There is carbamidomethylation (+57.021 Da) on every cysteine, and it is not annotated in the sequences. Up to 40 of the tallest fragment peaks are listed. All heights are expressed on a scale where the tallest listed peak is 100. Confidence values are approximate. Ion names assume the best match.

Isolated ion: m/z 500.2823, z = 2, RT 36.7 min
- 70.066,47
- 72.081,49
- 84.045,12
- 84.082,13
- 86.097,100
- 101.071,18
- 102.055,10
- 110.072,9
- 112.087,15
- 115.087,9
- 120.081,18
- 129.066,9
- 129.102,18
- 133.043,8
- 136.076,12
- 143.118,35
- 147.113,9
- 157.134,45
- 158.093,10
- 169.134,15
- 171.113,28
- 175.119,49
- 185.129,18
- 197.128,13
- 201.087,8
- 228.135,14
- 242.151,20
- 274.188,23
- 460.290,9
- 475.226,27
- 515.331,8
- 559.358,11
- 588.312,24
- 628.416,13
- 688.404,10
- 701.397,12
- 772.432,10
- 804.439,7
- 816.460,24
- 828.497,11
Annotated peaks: y1 (175.119), y5 (475.226), y6 (588.312), y7 (701.397), y8 (772.432), b2 (129.066), b3 (228.135), y1-17 (158.093), a2 (101.071), internal VA-28 (143.118), internal AL-28 (157.134), internal VA (171.113), internal AL (185.129), imm V (72.081), imm E-18 (84.045), imm L/I (86.097), imm E (102.055), imm R-17 (112.087)
Leading candidate: AGVALLGGEGR
ID confidence: almost certain, 99%
PTMs: none; Formula: C42H74N14O14; Calculated monoisotopic mass: 998.5509 Da; Intensity explained: 61%; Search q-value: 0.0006; Source protein: Alkaline phosphatase family protein (OGH68_27930, A0ABY6ID42); Location: 289-299; Taxon: Streptomyces peucetius; Neutral mass: 998.550 Da; Order taken from the database: A1-G2, G7-G10

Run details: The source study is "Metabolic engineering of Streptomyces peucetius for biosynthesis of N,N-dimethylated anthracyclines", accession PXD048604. Organism: Streptomyces peucetius subsp. caesius. Proteolytic enzyme: trypsin. For these measurements the instrument was Q Exactive HF and fragmentation was done by HCD.